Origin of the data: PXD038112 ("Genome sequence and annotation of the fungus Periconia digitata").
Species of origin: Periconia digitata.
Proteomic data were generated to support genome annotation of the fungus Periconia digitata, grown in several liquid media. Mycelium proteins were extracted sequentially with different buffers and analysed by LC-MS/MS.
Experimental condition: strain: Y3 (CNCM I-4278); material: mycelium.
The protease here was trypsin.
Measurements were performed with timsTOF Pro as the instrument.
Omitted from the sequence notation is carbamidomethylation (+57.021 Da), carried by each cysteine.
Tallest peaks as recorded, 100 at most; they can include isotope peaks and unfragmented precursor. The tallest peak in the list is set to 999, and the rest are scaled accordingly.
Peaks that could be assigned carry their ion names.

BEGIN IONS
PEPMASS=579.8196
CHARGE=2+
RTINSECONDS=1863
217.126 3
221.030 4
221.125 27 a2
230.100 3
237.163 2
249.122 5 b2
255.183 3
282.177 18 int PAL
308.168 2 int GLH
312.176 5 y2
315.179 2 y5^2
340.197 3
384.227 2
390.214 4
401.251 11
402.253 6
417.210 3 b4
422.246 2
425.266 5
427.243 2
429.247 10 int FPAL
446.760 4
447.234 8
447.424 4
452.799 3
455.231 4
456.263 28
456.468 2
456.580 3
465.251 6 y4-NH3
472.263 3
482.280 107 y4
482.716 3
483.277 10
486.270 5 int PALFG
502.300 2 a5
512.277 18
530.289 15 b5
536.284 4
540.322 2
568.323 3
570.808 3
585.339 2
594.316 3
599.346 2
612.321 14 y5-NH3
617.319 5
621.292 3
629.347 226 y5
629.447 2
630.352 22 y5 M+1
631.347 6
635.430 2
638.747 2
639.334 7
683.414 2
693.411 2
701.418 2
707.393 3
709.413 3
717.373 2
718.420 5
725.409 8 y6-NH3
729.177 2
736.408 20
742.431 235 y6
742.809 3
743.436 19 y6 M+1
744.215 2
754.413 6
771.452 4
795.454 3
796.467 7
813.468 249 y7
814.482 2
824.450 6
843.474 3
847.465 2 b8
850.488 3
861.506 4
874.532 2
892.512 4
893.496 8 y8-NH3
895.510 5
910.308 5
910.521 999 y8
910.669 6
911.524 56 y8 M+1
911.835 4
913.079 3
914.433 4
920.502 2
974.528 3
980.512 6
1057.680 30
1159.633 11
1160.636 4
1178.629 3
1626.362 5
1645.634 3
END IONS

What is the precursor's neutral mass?
The value is 1157.625 Da, the product of (m/z − 1.00728) and 2.

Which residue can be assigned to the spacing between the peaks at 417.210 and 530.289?
Observed 113.079, residue mass 113.084, matched to leucine or isoleucine (L/I).

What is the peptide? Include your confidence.
TFPALFGLHR [99%]

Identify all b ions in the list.
b2, b4, b5 and b8.